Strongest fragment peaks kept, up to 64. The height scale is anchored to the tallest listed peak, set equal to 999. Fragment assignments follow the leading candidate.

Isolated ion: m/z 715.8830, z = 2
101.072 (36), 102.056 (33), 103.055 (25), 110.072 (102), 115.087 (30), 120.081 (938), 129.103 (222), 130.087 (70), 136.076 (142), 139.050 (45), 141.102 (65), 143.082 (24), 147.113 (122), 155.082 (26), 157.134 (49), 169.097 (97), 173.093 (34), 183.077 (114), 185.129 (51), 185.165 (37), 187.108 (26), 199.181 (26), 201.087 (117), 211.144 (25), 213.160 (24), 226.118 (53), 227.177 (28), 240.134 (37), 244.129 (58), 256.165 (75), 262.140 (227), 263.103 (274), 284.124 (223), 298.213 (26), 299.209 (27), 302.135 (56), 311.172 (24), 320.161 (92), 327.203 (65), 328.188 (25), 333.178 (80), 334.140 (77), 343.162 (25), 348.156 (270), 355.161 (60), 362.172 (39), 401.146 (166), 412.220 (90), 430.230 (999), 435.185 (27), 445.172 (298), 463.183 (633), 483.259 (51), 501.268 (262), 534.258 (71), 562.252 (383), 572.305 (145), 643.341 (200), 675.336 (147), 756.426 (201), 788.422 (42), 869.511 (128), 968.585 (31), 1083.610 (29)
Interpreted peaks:
  147.11 y1
  262.14 y2
  333.18 y3
  430.23 y4
  501.27 y5
  572.31 y6
  643.34 y7
  756.43 y8
  869.51 y9
  968.59 y10
  1083.61 y11
  201.09 b2
  348.16 b3
  463.18 b4
  562.25 b5
  675.34 b6
  788.42 b7
  129.10 y1-H2O
  130.09 y1-NH3
  244.13 y2-H2O
  412.22 y4-H2O
  483.26 y5-H2O
  183.08 b2-H2O
  445.17 b4-H2O
  102.06 a1
  173.09 a2
  320.16 a3
  435.19 a4
  534.26 a5
  115.09 internal AA-CO
  141.10 internal AP-CO
  143.08 internal AA
  157.13 internal LA-CO
  169.10 internal AP
  185.13 internal LA
  185.17 internal VI-CO
  199.18 internal IL-CO
  213.16 internal VI
  227.18 internal IL
  240.13 internal AAP
  256.17 internal LAA
  263.10 internal FD
  284.12 internal PAD
  298.21 internal ILA
  311.17 internal AAAP
  327.20 internal LAAA
  328.19 internal DVI
  334.14 internal AFD
  355.16 internal APAD
  362.17 internal FDV
  120.08 imm. F
Hits:
* (+27.99)-TAFDVILAAAPADK (90%)
Molecular formula: C65H103N15O21 | Calculated mass: 1429.7453 Da | Precursor error: +4.3 ppm | Matched intensity: 91% | Cleavages seen: 12 of 13 | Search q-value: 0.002 | Protein: Multifunctional fusion protein (rplJL, A0A0K2G9H7) | Protein positions: 243-256 | Species: Nitrospira moscoviensis | Order taken from the database: T1-A2

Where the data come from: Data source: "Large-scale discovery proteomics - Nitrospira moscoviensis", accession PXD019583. The sample was taken from Nitrospira moscoviensis. Proteins were proteolysed with trypsin. The spectra were recorded on Q Exactive.